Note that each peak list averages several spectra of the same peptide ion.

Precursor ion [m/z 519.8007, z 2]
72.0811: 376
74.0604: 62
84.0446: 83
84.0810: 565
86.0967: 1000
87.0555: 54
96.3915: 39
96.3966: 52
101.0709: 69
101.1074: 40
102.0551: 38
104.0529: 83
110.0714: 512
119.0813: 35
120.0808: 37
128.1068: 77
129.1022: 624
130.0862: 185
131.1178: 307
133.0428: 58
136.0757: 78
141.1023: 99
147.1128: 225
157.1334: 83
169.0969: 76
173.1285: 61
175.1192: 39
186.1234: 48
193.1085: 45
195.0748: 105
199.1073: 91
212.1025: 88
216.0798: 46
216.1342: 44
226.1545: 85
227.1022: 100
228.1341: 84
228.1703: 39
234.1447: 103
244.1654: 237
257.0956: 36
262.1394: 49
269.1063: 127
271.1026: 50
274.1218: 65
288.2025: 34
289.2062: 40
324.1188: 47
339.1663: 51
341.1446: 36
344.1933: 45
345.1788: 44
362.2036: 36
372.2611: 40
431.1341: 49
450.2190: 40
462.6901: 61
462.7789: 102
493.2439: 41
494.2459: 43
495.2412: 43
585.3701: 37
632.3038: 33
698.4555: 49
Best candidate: NPELNVKPK, 99%
Explained intensity: 55%
Bonds covered: 7 of 8
Order taken from the database: N5-V6
Labelled peaks: y1 at 147.1128, y2 at 244.1654, y3 at 372.2611, y5 at 585.3701, y6 at 698.4555, y8++ at 462.7789, b2 at 212.1025, b3 at 341.1446, y1-H2O at 129.1022, y1-NH3 at 130.0862, y2-H2O at 226.1545, b2-NH3 at 195.0748, b3-NH3 at 324.1188, a1 at 87.0555, immonium V at 72.0811, immonium E-H2O at 84.0446, immonium K-NH3 at 84.0810, immonium L/I at 86.0967, immonium K at 101.1074, immonium E at 102.0551

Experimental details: Source organism: Escherichia coli. For these spectra the fragmentation method was HCD.